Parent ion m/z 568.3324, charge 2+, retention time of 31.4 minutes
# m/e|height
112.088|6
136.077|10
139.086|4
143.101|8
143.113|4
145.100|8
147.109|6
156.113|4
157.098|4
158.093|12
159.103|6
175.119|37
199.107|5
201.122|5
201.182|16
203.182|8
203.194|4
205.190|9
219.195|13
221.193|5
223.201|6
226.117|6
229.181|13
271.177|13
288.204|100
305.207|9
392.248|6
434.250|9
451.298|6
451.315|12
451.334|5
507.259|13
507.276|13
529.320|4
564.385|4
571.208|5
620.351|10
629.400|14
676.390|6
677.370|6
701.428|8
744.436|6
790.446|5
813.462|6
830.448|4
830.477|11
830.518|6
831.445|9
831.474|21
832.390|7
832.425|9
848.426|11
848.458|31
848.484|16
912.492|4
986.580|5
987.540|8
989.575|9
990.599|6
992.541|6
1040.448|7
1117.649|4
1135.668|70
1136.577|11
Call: [iTRAQ8plex]-SDILDLR, probability 0.50 / [iTRAQ8plex]-SDIIDLR, probability 0.50
The sequence fits with Ile and with Leu.
Explained peaks, taking the likeliest candidate: [(288.204, "y2"), (1135.668, "precursor"), (175.119, "y1"), (848.458, "b5"), (629.400, "y5"), (507.276, "b2"), (271.177, "y2-17"), (158.093, "y1-17"), (620.351, "b3"), (392.248, "b1"), (112.088, "Imm-R-17"), (744.436, "y6"), (830.448, "b5-18")]

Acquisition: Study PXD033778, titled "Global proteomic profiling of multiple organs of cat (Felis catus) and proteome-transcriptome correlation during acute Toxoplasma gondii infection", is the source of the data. Organism(s): Felis catus. Enzyme: trypsin. MS instrument: TripleTOF 5600.